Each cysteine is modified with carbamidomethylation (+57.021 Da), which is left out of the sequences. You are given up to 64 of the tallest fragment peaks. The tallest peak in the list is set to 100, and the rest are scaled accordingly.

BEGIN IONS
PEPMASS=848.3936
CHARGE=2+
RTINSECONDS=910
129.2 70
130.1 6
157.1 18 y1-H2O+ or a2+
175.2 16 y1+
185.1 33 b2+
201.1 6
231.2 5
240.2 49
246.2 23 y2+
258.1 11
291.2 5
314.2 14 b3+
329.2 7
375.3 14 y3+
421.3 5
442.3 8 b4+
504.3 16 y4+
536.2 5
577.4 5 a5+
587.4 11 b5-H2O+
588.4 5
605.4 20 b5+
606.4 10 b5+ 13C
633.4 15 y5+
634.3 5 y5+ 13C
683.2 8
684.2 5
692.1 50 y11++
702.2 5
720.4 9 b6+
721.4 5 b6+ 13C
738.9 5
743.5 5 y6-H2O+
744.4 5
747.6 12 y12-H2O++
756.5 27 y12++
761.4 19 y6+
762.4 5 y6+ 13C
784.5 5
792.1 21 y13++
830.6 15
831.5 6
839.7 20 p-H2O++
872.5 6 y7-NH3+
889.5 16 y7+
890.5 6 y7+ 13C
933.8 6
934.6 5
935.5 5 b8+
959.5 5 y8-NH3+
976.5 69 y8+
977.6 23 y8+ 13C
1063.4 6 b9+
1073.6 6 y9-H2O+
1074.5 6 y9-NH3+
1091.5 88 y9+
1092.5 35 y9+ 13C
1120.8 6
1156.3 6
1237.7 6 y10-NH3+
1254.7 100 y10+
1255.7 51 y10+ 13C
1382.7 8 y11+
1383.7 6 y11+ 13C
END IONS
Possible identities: {"LAEKYDSQQEEEAR": "99%"}
Mods: none
Intensity explained: 77%
Neutral mass: 1694.773 Da
Residues the ladder does not order: none

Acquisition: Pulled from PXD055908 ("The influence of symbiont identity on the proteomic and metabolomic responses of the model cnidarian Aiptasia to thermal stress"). Organism: Exaiptasia diaphana. Experimental condition: material: host tissue fraction (symbionts removed). Proteolysis: trypsin. Mass spectrometer Orbitrap Fusion Lumos, fragmentation HCD. Expect fragment mass errors of up to 0.5 m/z.